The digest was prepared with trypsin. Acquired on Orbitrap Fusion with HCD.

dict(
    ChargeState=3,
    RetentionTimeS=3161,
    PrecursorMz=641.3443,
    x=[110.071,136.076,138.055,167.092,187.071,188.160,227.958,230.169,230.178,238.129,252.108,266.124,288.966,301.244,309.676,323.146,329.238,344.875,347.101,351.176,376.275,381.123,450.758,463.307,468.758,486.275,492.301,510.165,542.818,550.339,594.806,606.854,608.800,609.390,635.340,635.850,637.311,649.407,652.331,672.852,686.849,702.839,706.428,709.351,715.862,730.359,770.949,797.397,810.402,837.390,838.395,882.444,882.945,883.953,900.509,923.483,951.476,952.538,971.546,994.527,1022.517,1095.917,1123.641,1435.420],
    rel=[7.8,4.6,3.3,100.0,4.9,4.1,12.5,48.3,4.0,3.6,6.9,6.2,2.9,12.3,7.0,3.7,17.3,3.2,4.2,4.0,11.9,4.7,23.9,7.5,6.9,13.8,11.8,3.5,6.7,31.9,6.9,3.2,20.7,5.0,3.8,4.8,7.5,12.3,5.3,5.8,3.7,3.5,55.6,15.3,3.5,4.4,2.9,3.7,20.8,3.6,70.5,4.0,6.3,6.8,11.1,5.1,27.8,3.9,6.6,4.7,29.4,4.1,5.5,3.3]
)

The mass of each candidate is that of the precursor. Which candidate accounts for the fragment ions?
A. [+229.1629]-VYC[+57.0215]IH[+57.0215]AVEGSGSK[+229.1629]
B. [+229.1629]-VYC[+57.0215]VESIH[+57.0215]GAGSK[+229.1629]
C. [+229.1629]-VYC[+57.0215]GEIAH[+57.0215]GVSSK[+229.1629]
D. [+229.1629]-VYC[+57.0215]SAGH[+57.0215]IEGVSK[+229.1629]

C

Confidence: 90%
Interpreted peaks:
- 110.071: imm H
- 136.076: imm Y
- 187.071: internal GE
- 230.169: cleaved tag
- 238.129: internal AH[+57.0215]-CO
- 252.108: internal H[+57.0215]G
- 266.124: internal AH[+57.0215]
- 301.244: a1
- 323.146: internal AH[+57.0215]G
- 329.238: b1
- 347.101: internal C[+57.0215]GE
- 351.176: internal H[+57.0215]GV
- 376.275: y1
- 381.123: internal YC[+57.0215]G
- 450.758: y6²⁺
- 463.307: y2
- 486.275: y7²⁺
- 492.301: b2
- 510.165: internal YC[+57.0215]GE
- 542.818: y8²⁺
- 550.339: y3
- 608.800: b8²⁺
- 635.340: parent-H2O³⁺
- 635.850: y10²⁺
- 637.311: b9²⁺
- 649.407: y4
- 652.331: b3
- 686.849: b10²⁺
- 706.428: y5
- 709.351: b4
- 715.862: y11²⁺
- 730.359: b11²⁺
- 797.397: y12²⁺
- 810.402: a5
- 838.395: b5
- 900.509: y6
- 923.483: a6
- 951.476: b6
- 971.546: y7
- 994.527: a7
- 1022.517: b7